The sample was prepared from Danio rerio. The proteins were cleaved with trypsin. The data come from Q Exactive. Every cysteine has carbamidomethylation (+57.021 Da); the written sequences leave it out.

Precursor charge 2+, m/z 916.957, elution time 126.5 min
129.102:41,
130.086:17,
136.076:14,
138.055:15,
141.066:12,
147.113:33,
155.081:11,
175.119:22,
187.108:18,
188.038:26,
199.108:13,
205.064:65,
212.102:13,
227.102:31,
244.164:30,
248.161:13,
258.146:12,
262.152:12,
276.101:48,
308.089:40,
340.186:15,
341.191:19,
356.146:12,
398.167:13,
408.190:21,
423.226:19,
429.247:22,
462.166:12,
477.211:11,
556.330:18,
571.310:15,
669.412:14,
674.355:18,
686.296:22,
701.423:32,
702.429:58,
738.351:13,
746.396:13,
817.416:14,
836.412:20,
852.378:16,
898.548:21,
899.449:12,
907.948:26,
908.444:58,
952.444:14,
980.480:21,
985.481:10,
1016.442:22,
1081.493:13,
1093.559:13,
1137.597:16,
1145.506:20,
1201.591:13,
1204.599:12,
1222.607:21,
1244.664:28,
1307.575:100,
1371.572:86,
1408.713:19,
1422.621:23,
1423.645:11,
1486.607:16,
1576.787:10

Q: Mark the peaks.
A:
129.102 y1-H2O
130.086 y1-NH3
147.113 y1
258.146 y2-H2O
408.190 b5-NH3
423.226 y3
817.416 y15(2+)
836.412 b9-NH3
852.378 y7
907.948 p-H2O(2+)
908.444 p-NH3(2+)
980.480 y8
1093.559 y9
1204.599 y10-H2O
1222.607 y10
1408.713 y12
1576.787 y14

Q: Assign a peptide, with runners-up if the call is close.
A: QAGPASVELKNEADFEK
Est. probability: 0.99
Other possibilities: none found
Probably co-isolated: GM(+15.99)AADPEEYDM(+15.99)SELSR (2+, m/z 916.87): y1 175.119, b2 205.064, y2 262.152, b3 276.101, b5 462.166, y6 738.351, y8 1016.442, y12 1486.607